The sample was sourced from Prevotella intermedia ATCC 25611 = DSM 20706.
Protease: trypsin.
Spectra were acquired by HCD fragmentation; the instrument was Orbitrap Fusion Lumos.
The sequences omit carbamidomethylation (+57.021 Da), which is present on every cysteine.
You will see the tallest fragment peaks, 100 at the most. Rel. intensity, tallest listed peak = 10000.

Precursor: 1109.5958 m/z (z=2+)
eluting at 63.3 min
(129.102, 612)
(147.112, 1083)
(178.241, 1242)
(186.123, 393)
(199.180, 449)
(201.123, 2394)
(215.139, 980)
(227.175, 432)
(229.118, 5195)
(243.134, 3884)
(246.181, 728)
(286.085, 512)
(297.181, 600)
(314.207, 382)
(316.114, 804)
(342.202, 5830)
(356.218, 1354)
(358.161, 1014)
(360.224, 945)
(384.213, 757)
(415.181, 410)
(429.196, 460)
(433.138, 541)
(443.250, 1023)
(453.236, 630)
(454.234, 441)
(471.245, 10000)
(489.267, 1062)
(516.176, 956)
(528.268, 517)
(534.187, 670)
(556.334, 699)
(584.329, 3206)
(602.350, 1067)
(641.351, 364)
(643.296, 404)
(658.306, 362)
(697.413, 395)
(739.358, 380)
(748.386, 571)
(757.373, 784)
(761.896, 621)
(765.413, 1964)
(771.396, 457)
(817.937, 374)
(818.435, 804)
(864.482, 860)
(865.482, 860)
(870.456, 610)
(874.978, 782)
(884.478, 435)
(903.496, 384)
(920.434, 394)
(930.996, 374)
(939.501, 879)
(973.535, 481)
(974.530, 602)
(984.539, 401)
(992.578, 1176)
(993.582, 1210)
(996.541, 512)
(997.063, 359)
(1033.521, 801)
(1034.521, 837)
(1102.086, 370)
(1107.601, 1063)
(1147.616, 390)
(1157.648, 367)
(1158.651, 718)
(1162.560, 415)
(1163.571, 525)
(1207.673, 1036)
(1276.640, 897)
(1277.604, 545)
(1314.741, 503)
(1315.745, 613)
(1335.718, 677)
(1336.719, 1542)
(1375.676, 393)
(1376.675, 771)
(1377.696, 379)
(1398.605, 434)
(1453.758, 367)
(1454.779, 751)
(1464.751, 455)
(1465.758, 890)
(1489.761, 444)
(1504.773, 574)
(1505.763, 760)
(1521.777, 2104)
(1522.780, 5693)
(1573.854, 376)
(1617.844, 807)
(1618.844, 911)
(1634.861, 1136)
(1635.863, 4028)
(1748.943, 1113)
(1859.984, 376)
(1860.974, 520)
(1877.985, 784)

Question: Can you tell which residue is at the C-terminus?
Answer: Lysine (K).

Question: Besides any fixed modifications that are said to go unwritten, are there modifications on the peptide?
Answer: No, none.

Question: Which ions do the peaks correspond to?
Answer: 147.112 -> y(1) +K, 246.181 -> y(2) +V, 360.224 -> y(3) +N, 489.267 -> y(4) +E, 602.350 -> y(5) +L, 765.413 -> y(6) +Y, 864.482 -> y(7) +V, 992.578 -> y(8) +K, 1107.601 -> y(9) +D, 1335.718 -> y(11) +EV, 1464.751 -> y(12) +E, 1521.777 -> y(13) +G, 1634.861 -> y(14) +I, 817.937 -> y(14)^2, 229.118 -> b(2) +DL, 342.202 -> b(3) +I, 471.245 -> b(4) +E, 584.329 -> b(5) +I, 697.413 -> b(6) +I, 129.102 -> y(1)-H2O, 748.386 -> y(6)-NH3, 1617.844 -> y(14)-NH3, 453.236 -> b(4)-H2O, 201.123 -> a(2), 314.207 -> a(3), 443.250 -> a(4), 556.334 -> a(5), 199.180 -> internal LI-CO, 215.139 -> internal IE-CO, 227.175 -> internal LI, 243.134 -> internal IE, 316.114 -> internal GEE, 356.218 -> internal LIE, 358.161 -> internal EEV, 415.181 -> internal GEEV, 429.196 -> internal IGEE, 865.482 -> y(7) M+1, 993.582 -> y(8) M+1, 1618.844 -> y(14)-NH3 M+1

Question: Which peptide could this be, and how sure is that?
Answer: DLIEIIGEEVDKVYLENVK (0.99)

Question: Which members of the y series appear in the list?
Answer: y1, y2, y3, y4, y5, y6, y7, y8, y9, y11, y12, y13 and y14.

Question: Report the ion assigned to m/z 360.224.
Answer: For m/z 360.224, the assignment is y(3): the last 3 residues (NVK), charge 1+.

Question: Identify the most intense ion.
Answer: m/z 471.245 is b(4): the first 4 residues (DLIE), charge 1+.